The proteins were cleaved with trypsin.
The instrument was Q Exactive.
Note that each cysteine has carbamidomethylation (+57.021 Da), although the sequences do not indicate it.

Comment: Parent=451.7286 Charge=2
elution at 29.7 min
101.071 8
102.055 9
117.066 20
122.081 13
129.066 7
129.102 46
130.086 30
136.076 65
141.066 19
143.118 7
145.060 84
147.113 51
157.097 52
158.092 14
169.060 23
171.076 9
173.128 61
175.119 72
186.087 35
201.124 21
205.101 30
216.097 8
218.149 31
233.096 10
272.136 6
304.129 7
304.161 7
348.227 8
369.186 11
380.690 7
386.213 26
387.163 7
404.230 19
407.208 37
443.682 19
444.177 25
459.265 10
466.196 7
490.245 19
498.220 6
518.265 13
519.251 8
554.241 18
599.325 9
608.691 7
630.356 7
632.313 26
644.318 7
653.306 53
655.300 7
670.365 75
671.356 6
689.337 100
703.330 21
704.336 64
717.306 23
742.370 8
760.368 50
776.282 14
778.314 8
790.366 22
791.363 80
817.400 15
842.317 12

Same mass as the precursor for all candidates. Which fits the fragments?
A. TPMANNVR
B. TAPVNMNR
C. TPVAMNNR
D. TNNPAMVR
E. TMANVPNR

The answer is E. Matched fragment ions of the b and y series: 1 for A, 1 for B, 1 for C, 2 for D and 6 for E.

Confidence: probable, 95%
Labelled peaks: 670.365 = y(6) | 175.119 = y(1) | 205.101 = a(2) | 386.213 = y(3) | 158.092 = y(1)-NH3 | 369.186 = y(3)-NH3 | 233.096 = b(2) | 599.325 = y(5) | 304.129 = b(3) | 272.136 = y(2)-NH3